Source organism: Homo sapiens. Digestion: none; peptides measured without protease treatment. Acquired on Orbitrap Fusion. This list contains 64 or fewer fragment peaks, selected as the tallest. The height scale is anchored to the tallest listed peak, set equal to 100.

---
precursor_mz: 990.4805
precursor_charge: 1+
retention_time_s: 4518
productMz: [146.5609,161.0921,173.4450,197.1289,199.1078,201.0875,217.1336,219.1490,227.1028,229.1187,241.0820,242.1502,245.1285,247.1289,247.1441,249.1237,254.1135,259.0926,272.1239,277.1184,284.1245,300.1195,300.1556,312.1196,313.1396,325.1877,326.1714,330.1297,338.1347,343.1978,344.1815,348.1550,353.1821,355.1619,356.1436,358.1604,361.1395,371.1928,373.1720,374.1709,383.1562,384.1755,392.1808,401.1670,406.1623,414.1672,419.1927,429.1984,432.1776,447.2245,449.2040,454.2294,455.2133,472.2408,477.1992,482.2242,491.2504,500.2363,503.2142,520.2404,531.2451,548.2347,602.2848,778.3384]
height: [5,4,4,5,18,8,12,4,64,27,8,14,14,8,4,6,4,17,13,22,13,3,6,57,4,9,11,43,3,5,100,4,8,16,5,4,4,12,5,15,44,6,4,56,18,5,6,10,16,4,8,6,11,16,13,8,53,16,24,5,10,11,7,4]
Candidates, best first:
1. EEAAVFPEV (prob. 0.99)
Mods: none
Elemental formula: C45H67N9O16
Calculated mass: 989.4706 Da
Share of listed intensity explained: 49%
Cleavages seen: 6 of 8
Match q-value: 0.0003
From protein: Serine/threonine-protein kinase RIO3 (RIOK3, O14730)
Position in protein: 51-59
Taxon: Homo sapiens
Measured neutral mass: 989.473 Da
Annotated peaks:
* 247.1289 = y2 +EV
* 344.1815 = y3 +P
* 491.2504 = y4 +F
* 259.0926 = b2 +EE
* 330.1297 = b3 +A
* 401.1670 = b4 +A
* 500.2363 = b5 +V
* 229.1187 = y2-H2O
* 326.1714 = y3-H2O
* 383.1562 = b4-H2O
* 482.2242 = b5-H2O
* 373.1720 = a4
* 472.2408 = a5
* 242.1502 = int(AAV)
* 254.1135 = int(EAA-H2O)
* 272.1239 = int(EAA)
* 371.1928 = int(EAAV)
* 374.1709 = int(FPE)